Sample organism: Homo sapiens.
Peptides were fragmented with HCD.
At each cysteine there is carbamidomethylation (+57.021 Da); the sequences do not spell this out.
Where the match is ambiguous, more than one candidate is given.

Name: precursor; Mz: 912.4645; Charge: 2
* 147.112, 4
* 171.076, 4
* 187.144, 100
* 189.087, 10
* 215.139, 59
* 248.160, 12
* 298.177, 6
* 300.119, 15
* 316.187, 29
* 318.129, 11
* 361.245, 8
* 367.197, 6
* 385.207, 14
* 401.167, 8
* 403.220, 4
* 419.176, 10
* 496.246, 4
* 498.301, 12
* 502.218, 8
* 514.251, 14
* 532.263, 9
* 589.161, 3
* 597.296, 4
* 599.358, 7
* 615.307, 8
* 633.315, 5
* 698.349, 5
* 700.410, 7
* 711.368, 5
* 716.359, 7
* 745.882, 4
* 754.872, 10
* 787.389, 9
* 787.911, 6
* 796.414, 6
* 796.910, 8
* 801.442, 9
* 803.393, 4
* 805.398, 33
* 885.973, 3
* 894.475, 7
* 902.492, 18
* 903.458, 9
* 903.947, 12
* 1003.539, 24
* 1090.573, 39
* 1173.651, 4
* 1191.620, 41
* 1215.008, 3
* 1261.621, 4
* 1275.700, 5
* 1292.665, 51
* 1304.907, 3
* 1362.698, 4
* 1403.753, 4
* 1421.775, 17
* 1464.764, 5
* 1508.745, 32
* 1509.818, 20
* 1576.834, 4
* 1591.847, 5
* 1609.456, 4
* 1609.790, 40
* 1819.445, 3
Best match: TITSETTSTTTTTHITK
Reliability: 0.99
Also possible: none
Calculated monoisotopic mass: 1822.9160 Da
Error: -0.9 ppm
Cleavages seen: 15 of 16
From protein: Band 4.1-like protein 3 (EPB41L3, Q9Y2J2)
Residues: 1008-1024
Annotation:
y1: 147.11
y2: 248.16
y3: 361.25
y4: 498.30
y5: 599.36
y6: 700.41
y7: 801.44
y8: 902.49
y9: 1003.54
y10: 1090.57
y11: 1191.62
y12: 1292.67
y13^2: 711.37
y14: 1508.75
y14^2: 754.87
y15: 1609.79
y15^2: 805.40
b2: 215.14
b3: 316.19
b4: 403.22
b5: 532.26
b6: 633.32
y14-H2O^2: 745.88
b3-H2O: 298.18
b4-H2O: 385.21
b5-H2O: 514.25
b6-H2O: 615.31
a2: 187.14
parent-H2O^2: 903.46
parent-NH3^2: 903.95
internal TS-H2O: 171.08
internal TS: 189.09
internal TSE-H2O: 300.12
internal TSE: 318.13
internal TSET: 419.18